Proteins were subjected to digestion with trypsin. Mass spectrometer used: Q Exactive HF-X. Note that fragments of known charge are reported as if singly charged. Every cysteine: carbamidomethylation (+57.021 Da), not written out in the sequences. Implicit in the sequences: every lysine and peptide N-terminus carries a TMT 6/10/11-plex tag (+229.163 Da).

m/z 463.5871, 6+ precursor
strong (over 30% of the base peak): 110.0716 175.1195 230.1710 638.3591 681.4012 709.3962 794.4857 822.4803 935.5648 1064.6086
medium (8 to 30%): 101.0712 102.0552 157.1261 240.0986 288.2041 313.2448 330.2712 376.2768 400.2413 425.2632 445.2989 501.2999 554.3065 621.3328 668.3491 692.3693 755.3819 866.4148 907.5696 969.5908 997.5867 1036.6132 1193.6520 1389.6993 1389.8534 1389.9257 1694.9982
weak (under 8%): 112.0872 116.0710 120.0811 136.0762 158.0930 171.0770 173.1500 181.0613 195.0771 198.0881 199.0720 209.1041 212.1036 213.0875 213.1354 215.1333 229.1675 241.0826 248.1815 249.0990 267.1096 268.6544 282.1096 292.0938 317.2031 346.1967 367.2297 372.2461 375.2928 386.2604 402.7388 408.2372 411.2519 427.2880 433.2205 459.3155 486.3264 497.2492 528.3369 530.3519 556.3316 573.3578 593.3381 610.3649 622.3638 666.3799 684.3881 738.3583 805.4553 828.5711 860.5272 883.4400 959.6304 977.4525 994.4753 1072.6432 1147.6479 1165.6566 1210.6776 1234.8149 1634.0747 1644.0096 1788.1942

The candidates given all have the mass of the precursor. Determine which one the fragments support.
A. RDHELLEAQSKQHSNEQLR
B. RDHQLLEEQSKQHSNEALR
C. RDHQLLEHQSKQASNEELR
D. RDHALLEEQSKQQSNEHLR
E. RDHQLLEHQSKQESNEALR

Answer: D

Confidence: 0.99
Peak annotations: y1+ = 175.12 | y2+ = 288.20 | y3+ = 425.26 | y3++ = 213.14 | y4+ = 554.31 | y5+ = 668.35 | y6+ = 755.38 | y7+ = 883.44 | b2+ = 501.30 | b3+ = 638.36 | b4+ = 709.40 | b5+ = 822.48 | b6+ = 935.56 | b7+ = 1064.61 | b8+ = 1193.65 | y1-NH3+ = 158.09 | y3-NH3+ = 408.24 | y4-H2O++ = 268.65 | y6-NH3+ = 738.36 | y7-NH3+ = 866.41 | y7-H2O++ = 433.22 | y8-NH3+ = 994.48 | y8-H2O++ = 497.25 | b3-NH3+ = 621.33 | b4-NH3+ = 692.37 | b4-H2O++ = 346.20 | b5-NH3+ = 805.46 | b5-H2O++ = 402.74 | a3+ = 610.36 | a4+ = 681.40 | a5+ = 794.49 | a6+ = 907.57 | a7+ = 1036.61 | a8+ = 1165.66 | int. HA = 209.10 | int. EH-H2O = 249.10 | int. EH = 267.11 | int. SK-H2O = 427.29 | int. SK = 445.30 | int. KQ = 486.33 | int. QSK = 573.36 | Q immonium = 101.07 | E immonium = 102.06 | H immonium = 110.07 | R-NH3 immonium = 112.09 | intact tag = 230.17